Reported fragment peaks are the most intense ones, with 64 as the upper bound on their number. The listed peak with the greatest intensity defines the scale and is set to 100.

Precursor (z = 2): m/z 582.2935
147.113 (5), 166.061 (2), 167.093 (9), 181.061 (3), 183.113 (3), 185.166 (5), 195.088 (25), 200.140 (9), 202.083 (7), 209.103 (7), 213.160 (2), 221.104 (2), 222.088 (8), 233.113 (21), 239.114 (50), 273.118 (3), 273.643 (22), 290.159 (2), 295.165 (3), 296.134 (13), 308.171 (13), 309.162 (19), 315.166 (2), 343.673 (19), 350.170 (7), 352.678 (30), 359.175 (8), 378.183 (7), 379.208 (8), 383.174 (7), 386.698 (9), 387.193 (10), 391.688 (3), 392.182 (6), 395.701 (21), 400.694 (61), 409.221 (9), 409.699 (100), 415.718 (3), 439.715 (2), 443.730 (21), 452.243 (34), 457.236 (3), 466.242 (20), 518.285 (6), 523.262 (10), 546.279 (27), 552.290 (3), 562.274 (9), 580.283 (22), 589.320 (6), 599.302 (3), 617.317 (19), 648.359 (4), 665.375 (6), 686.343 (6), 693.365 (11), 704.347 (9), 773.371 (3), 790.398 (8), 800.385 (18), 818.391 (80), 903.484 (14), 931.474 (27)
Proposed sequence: THGIHASNIVD [very high]
Modifications: none; Molecular formula: C49H78N16O17; Calculated mass: 1162.5731 Da; Share of listed intensity explained: 75%; Backbone bonds with an ion: 8 of 10; Neutral mass: 1162.572 Da; Order taken from the database: T1-H2, V10-D11
Fragment annotation: 233.113 [y2], 239.114 [b2], 296.134 [b3], 409.221 [b4], 546.279 [b5], 273.643 [b5^2+], 617.317 [b6], 309.162 [b6^2+], 704.347 [b7], 352.678 [b7^2+], 818.391 [b8], 409.699 [b8^2+], 931.474 [b9], 466.242 [b9^2+], 523.262 [y10-NH3^2+], 221.104 [b2-H2O], 599.302 [b6-H2O], 686.343 [b7-H2O], 343.673 [b7-H2O^2+], 800.385 [b8-H2O], 400.694 [b8-H2O^2+], 457.236 [b9-H2O^2+], 518.285 [a5], 589.320 [a6], 790.398 [a8], 903.484 [a9], 167.093 [int. HG-CO], 185.166 [int. IV-CO], 195.088 [int. HG], 202.083 [int. SN], 209.103 [int. HA], 213.160 [int. IV], 273.118 [int. ASN], 308.171 [int. HGI], 315.166 [int. SNI], 379.208 [int. GIHA]

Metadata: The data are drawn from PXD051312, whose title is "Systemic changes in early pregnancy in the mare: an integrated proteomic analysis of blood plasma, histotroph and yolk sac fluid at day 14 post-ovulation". Organism(s): Equus caballus. Enzyme: trypsin. How were the ions fragmented? By HCD.